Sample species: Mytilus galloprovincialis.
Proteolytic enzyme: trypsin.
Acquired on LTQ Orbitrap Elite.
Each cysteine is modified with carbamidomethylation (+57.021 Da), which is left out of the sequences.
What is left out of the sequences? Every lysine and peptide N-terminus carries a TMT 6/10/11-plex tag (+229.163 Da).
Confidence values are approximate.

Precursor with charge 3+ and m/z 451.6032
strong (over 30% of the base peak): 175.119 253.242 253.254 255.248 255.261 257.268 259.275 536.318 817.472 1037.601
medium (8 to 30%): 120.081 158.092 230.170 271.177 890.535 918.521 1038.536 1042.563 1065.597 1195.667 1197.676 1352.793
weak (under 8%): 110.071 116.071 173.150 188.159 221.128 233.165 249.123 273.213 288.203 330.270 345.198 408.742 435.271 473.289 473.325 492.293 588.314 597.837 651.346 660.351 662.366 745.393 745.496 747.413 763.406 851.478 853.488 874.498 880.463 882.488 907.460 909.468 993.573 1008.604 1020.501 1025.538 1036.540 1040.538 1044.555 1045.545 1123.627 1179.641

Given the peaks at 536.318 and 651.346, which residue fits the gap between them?
Peak-to-peak difference 115.028; matches aspartate (D), residue mass 115.027.

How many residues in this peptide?
7 residues long.

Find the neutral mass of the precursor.
1351.788 Da, found by subtracting 1.00728 from the m/z and multiplying the difference by 3.

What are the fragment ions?
120.08 imm F, 158.09 y1-NH3, 175.12 y1, 230.17 cleaved tag, 271.18 y2-NH3, 288.20 y2, 345.20 b1, 435.27 y3, 536.32 y4, 651.35 y5, 890.54 a4, 918.52 b4, 1008.60 y6, 1037.60 a5, 1065.60 b5, 1352.79 p

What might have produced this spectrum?
- DKDTFIR | 99%